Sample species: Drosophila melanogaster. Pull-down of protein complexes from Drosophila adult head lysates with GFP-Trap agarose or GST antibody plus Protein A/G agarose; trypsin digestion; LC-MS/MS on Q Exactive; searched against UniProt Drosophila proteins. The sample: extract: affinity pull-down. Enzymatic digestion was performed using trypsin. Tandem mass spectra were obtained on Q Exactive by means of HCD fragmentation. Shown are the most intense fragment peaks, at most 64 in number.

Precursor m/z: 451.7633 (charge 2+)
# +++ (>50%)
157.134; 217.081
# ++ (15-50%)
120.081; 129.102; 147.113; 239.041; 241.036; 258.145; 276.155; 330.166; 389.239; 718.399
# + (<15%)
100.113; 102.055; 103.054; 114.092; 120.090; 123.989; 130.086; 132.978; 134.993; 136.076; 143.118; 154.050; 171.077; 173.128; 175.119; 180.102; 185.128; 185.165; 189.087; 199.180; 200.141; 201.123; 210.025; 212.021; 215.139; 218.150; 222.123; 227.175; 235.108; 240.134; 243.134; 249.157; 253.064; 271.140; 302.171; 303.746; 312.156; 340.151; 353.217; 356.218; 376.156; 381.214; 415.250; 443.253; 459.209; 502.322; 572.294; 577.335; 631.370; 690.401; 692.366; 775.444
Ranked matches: {"AISEILEK": "99%"}
PTMs: none | Molecular formula: C40H71N9O14 | Theoretical neutral mass: 901.5120 Da | Precursor mass error: -0.0 ppm | Explained intensity: 68% | Backbone bonds with an ion: 6 of 7 | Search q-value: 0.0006 | Protein's organism: Drosophila melanogaster | Precursor neutral mass: 901.512 Da | Order not fixed by the main ion series: A1-I2
Annotation:
102.055: imm. E
129.102: y1-H2O
130.086: y1-NH3
147.113: y1
157.134: a2
173.128: internal IS-CO
185.128: b2
189.087: internal SE-CO
199.180: internal IL-CO
201.123: internal IS
215.139: internal EI-CO
217.081: internal SE
227.175: internal IL
243.134: internal EI
258.145: y2-H2O
276.155: y2
312.156: internal ISE-H2O
330.166: internal ISE
356.218: internal EIL
389.239: y3
443.253: parent-NH3^2
502.322: y4
631.370: y5
718.399: y6